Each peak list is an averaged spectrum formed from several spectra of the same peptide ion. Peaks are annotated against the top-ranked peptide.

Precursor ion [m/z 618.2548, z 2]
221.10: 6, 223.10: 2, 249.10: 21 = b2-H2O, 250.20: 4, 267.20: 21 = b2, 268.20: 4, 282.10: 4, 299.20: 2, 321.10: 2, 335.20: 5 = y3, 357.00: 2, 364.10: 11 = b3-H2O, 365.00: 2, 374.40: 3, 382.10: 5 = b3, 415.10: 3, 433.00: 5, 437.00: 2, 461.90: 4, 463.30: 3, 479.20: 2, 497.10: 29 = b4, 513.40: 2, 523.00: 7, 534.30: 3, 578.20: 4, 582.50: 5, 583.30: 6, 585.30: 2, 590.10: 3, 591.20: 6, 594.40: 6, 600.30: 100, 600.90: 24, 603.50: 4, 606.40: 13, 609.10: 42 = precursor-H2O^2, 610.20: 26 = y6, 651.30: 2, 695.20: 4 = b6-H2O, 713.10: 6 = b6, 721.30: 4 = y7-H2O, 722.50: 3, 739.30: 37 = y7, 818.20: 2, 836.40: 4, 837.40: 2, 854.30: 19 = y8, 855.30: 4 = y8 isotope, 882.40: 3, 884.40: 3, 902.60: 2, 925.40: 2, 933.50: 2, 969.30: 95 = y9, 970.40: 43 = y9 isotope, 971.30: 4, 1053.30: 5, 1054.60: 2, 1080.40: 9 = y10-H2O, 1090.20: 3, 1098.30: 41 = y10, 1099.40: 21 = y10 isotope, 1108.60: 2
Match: HEDDESSTSTK
Probability correct: 99%
Mods: none; Molecular formula: C47H74N14O25; Monoisotopic mass: 1234.4950 Da; Share of listed intensity explained: 62%; Backbone bonds with an ion: 7 of 10; Residues the ladder does not order: S7-T8, S9-K11

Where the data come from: The sample derives from Schizosaccharomyces pombe. Fragmentation: CID. The fragment scans are low resolution (about ±0.5 m/z).